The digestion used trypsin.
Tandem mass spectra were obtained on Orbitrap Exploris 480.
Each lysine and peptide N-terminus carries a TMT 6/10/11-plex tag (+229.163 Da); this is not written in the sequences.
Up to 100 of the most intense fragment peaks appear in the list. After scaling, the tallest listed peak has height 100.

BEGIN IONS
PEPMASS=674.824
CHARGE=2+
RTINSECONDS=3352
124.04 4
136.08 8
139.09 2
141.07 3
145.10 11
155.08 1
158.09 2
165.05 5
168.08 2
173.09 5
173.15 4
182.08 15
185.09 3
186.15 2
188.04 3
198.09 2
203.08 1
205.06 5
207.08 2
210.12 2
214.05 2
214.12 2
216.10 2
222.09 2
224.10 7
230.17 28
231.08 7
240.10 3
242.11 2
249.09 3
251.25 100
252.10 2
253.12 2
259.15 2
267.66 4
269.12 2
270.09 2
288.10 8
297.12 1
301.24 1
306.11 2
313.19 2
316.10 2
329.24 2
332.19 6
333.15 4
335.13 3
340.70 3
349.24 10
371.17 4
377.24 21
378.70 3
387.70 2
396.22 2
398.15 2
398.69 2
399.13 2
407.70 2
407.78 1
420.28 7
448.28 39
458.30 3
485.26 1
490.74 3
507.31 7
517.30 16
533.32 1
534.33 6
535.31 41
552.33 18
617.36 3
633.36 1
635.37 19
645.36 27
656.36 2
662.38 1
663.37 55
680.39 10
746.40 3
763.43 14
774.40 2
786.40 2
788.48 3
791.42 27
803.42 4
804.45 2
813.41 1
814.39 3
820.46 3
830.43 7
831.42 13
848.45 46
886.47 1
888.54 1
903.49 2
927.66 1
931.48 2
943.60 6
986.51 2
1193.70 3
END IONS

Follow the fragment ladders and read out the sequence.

Neutral precursor mass: 1347.633 Da, from m/z 674.824 at charge 2+.

b ladder (N-terminus first), start = proton (1.007):
b1 377.24: +376.23 = F with the terminal +229.16
b2 448.28: +71.04 = A
b3 535.31: +87.03 = S
b4 663.37: +128.06 = Q
b5 791.42: +128.05 = Q
b6 848.45: +57.03 = G
Interval from the last b ion to the full peptide (MH+ less H2O): 482.18 = a gap that this step does not resolve

Together the steps give FASQQG(482.18 Da), with each open stretch written as its mass.

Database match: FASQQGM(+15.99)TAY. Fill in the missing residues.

482.18: M(+15.99)TAY, 482.184 by calculation
Whole peptide: calculated 1347.633 Da, measured 1347.633.

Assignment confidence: 0.99
Peak assignments: y1 at 182.08, y2 at 253.12, b1 at 377.24, b2 at 448.28, b3 at 535.31, b4 at 663.37, b5 at 791.42, b6 at 848.45, b3-H2O at 517.30, b4-H2O at 645.36, b5-NH3 at 774.40, b6-H2O at 830.43, b6-NH3 at 831.42, b7-CH4SO at 931.48, a1 at 349.24, a2 at 420.28, a3 at 507.31, a4 at 635.37, a5 at 763.43, a6 at 820.46, int(TA-CO) at 145.10, int(TA-H2O) at 155.08, int(TA) at 173.09, int(SQ-H2O) at 198.09, int(GM(+15.99)) at 205.06, int(SQ) at 216.10, int(M(+15.99)T-H2O) at 231.08, int(M(+15.99)T) at 249.09, int(GM(+15.99)T-H2O) at 288.10, int(GM(+15.99)T) at 306.11, Imm-Y at 136.08, tag ion at 230.17